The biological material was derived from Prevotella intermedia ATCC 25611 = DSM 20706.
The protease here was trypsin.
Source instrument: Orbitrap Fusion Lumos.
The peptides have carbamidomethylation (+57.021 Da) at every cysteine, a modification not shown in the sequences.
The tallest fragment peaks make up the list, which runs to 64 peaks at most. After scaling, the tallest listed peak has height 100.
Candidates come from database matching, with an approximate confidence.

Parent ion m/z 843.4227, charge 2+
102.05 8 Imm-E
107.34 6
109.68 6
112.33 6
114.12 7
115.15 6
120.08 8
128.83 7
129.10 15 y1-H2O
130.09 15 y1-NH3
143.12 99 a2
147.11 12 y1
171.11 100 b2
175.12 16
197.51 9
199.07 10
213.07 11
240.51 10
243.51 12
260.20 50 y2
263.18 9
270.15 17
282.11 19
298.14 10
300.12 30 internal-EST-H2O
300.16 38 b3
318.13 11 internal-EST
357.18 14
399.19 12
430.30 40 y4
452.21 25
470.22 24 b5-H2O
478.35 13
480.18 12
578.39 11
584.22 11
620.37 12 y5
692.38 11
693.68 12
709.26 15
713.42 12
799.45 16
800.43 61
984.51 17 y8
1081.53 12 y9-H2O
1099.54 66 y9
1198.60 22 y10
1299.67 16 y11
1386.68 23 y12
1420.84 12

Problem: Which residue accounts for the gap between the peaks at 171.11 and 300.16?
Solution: Difference 129.05, in line with glutamate (E) (residue mass 129.04).

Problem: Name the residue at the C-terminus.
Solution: The residue is lysine (K).

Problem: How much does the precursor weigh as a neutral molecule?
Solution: Using (m/z − 1.00728) × 2, the mass is 1684.831 Da.

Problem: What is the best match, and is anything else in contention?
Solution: {"AVESTVDSNYW(+3.99)GIIK": "very likely, 90%"}